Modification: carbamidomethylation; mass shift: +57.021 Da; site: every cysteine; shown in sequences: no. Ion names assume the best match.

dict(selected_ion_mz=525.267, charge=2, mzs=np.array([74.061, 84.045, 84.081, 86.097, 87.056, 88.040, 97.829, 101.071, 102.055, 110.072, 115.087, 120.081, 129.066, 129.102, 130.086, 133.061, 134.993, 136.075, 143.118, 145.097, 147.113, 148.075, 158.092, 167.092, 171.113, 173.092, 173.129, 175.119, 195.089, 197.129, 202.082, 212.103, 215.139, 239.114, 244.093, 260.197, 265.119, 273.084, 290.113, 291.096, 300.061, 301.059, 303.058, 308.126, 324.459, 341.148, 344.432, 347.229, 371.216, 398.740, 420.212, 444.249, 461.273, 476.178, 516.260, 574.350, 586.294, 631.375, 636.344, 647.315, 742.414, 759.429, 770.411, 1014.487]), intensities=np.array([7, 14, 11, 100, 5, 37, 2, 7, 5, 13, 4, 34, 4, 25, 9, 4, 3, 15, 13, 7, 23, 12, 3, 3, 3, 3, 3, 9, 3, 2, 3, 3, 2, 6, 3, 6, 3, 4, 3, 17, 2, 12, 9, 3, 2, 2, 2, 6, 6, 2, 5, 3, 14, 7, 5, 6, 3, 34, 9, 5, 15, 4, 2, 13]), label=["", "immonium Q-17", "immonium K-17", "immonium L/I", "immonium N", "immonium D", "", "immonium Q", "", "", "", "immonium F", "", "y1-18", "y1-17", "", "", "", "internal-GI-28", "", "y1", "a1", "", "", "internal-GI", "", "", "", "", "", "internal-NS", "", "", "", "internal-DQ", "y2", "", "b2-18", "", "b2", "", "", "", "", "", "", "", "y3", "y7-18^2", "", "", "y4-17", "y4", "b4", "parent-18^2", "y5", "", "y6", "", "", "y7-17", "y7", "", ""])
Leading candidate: [Formyl]-FDQGINSIK [fairly high]
Modifications: formylation on the N-terminus | Formula: C46H72N12O16 | Explained intensity: 70% | Backbone bonds with an ion: 7 of 8 | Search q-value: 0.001 | Observed mass: 1048.519 Da

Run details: The sample originates from Flavobacterium johnsoniae. The sample was digested using trypsin. Data acquired on Q Exactive Plus. Multiply charged fragments may be listed at their singly charged m/z, since the data were charge-deconvoluted.